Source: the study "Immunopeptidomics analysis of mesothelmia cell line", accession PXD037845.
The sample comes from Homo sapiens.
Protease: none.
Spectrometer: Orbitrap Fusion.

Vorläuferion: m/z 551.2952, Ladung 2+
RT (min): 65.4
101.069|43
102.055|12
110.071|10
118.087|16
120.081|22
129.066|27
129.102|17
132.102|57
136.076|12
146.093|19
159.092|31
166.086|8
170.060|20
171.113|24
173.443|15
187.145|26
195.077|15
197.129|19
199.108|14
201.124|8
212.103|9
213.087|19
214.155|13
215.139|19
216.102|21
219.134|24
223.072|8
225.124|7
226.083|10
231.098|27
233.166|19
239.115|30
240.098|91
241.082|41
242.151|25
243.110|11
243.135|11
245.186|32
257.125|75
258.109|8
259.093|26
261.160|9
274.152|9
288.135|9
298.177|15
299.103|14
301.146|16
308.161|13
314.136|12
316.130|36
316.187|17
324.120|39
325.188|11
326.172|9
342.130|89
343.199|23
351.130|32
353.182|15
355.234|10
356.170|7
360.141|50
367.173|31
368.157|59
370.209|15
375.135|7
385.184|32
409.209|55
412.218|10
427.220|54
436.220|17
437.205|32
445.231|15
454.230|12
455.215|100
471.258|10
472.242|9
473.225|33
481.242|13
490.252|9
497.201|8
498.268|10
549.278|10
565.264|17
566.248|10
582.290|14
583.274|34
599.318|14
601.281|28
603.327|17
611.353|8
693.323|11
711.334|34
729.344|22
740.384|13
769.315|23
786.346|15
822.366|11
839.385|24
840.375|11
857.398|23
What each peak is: y1 132.102, y2 245.186, b2 259.093, b3 360.141, b4 473.225, b5 601.281, b6 729.344, b7 857.398, y3-18 355.234, b2-18 241.082, b3-18 342.130, b4-18 455.215, b5-18 583.274, b6-18 711.334, b7-18 839.385, b7-17 840.375, a1 102.055, a2 231.098, a4 445.231, int. TIQ-18 325.188, int. TIQ 343.199, int. IQQ 370.209, int. QQQ 385.184, int. TIQQ 471.258, int. ETIQ 472.242, int. IQQQ 498.268
Match: EETIQQQIL (0.99)
Calculated monoisotopic mass: 1100.5714 Da
Mass error: +4.1 ppm
Neutral mass: 1100.576 Da
Order not fixed by the main ion series: none